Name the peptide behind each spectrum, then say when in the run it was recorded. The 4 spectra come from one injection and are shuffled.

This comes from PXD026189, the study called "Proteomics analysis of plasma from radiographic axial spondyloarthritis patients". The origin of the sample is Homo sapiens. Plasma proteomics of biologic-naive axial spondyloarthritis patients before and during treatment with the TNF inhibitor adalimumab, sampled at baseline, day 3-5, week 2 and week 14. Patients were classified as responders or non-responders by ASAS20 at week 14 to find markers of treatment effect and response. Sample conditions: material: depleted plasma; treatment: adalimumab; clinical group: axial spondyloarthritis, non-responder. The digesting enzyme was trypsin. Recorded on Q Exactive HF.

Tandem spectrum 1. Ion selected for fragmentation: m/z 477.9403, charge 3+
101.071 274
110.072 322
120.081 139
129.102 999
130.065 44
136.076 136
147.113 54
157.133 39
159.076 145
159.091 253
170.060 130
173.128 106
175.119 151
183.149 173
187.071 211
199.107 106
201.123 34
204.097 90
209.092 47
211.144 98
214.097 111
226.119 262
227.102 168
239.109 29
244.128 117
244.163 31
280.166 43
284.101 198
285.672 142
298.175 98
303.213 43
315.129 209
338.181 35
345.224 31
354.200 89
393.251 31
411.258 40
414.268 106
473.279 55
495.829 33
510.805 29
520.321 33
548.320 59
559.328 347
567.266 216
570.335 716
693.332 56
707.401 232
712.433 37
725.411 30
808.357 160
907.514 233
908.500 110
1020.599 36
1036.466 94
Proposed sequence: ADKPLSIHPQGIR (prob. 99%)
Fragment assignments: Imm-Q 101.071 | Imm-H 110.072 | a2 159.076 | y1 175.119 | b2 187.071 | internal-PLS-H2O 280.166 | y5²⁺ 285.672 | internal-PLS 298.175 | internal-SIH 338.181 | y3 345.224 | y6²⁺ 354.200 | internal-PLSI 411.258 | y4 473.279 | y9²⁺ 510.805 | internal-PLSIH 548.320 | y10²⁺ 559.328 | y5 570.335 | y6 707.401 | b7 725.411 | y8 907.514 | y9 1020.599
Eluted at 25.4 min

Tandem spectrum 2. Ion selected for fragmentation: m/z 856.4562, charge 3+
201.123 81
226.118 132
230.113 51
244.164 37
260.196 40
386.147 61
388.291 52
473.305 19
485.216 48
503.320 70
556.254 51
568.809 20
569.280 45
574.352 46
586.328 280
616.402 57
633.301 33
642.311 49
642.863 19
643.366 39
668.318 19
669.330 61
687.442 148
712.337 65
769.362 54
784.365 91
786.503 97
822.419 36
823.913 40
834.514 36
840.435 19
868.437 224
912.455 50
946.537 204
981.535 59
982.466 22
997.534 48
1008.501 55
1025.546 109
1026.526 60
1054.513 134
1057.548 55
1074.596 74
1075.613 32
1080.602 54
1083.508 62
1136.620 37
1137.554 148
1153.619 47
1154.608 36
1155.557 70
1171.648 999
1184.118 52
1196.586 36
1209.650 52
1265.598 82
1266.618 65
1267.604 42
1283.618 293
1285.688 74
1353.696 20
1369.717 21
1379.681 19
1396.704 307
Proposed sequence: SITC[Carbamidomethyl]IHGVWTQLPQC[Carbamidomethyl]VAIDKLK (prob. 99%)
Fragment assignments: b2 201.123 | internal-PQ 226.118 | internal-TQ 230.113 | y2 260.196 | internal-PQC[Carbamidomethyl] 386.147 | y3 388.291 | internal-PQC[Carbamidomethyl]V 485.216 | y4 503.320 | internal-PQC[Carbamidomethyl]VA 556.254 | b10-H2O²⁺ 569.280 | y10²⁺ 586.328 | y5 616.402 | b11-H2O²⁺ 633.301 | b11²⁺ 642.311 | y11²⁺ 642.863 | y6 687.442 | b6 712.337 | b7 769.362 | y7 786.503 | a8 840.435 | b8 868.437 | y8 946.537 | b9 1054.513 | y9 1074.596 | b10-H2O 1137.554 | y10-NH3 1154.608 | b10 1155.557 | y10 1171.648 | y20²⁺ 1184.118 | b11-H2O 1265.598 | b11 1283.618 | b12-NH3 1379.681 | b12 1396.704
Eluted at 68.9 min

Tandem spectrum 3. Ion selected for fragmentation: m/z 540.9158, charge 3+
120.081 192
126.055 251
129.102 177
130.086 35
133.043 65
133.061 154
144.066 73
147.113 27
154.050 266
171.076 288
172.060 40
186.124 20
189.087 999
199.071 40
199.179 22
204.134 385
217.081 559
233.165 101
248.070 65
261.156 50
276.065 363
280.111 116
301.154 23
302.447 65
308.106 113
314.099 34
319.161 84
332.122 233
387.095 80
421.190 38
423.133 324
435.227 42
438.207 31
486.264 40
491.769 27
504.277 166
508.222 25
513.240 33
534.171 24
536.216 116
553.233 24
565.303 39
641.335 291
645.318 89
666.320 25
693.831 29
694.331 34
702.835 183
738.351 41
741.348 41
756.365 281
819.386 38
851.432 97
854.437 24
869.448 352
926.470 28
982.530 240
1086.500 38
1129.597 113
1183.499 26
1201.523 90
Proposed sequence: SEDC[Carbamidomethyl]FILDHGKDGK (prob. 99%)
Fragment assignments: Imm-F 120.081 | y1-H2O 129.102 | y1-NH3 130.086 | Imm-C(cam) 133.043 | y1 147.113 | y2-H2O 186.124 | a2 189.087 | b2-H2O 199.071 | y2 204.134 | b2 217.081 | internal-DC[Carbamidomethyl]-CO 248.070 | internal-DC[Carbamidomethyl] 276.065 | internal-C[Carbamidomethyl]F-CO 280.111 | y3-H2O 301.154 | internal-C[Carbamidomethyl]F 308.106 | b3-H2O 314.099 | y3 319.161 | internal-C[Carbamidomethyl]FI 421.190 | internal-DC[Carbamidomethyl]F 423.133 | y8²⁺ 435.227 | internal-DHGK 438.207 | y5-H2O 486.264 | y9²⁺ 491.769 | y5 504.277 | internal-DC[Carbamidomethyl]FI 536.216 | y10²⁺ 565.303 | y6 641.335 | y11²⁺ 645.318 | y12-H2O²⁺ 693.831 | y12-H2O²⁺+i 694.331 | y12²⁺ 702.835 | y7-H2O 738.351 | y7 756.365 | y8-H2O 851.432 | y8 869.448 | y9 982.530 | y10 1129.597
Eluted at 28.9 min

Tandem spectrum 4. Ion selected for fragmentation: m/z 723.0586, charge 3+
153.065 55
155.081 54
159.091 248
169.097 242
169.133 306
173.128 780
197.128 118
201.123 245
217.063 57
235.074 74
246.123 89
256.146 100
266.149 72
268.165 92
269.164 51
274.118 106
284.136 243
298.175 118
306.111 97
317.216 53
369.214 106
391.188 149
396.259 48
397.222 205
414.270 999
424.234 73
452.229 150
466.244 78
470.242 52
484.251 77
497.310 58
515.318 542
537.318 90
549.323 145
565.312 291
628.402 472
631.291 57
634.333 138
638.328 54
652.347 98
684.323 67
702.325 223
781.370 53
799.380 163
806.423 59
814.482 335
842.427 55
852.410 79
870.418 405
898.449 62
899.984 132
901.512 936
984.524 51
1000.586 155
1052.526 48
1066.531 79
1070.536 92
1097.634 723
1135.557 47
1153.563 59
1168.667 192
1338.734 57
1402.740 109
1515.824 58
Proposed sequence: SLPAPWLSM[Oxidation]APVSWITPGLK (prob. 99%)
Fragment assignments: internal-PG 155.081 | Imm-W 159.091 | internal-PA 169.097 | internal-PV-CO 169.133 | a2 173.128 | internal-PV 197.128 | b2 201.123 | internal-SM[Oxidation]-H2O 217.063 | internal-SM[Oxidation] 235.074 | internal-SW-CO 246.123 | internal-PAP 266.149 | internal-APV 268.165 | internal-SW 274.118 | b3 298.175 | internal-SM[Oxidation]A 306.111 | y3 317.216 | b4 369.214 | y4-H2O 396.259 | internal-PWL 397.222 | y4 414.270 | internal-PAPW 452.229 | internal-PVSW 470.242 | y5-H2O 497.310 | y5 515.318 | y10²⁺ 549.323 | internal-PAPWL 565.312 | y6 628.402 | internal-PWLSM[Oxidation] 631.291 | b6-H2O 634.333 | b6 652.347 | internal-PWLSM[Oxidation]A 702.325 | y7 814.482 | y16²⁺ 899.984 | y8 901.512 | y9 1000.586 | b10-H2O 1052.526 | b10 1070.536 | y10 1097.634 | y11 1168.667 | y13-CH4SO 1338.734 | y13 1402.740 | y14 1515.824
Eluted at 86.6 min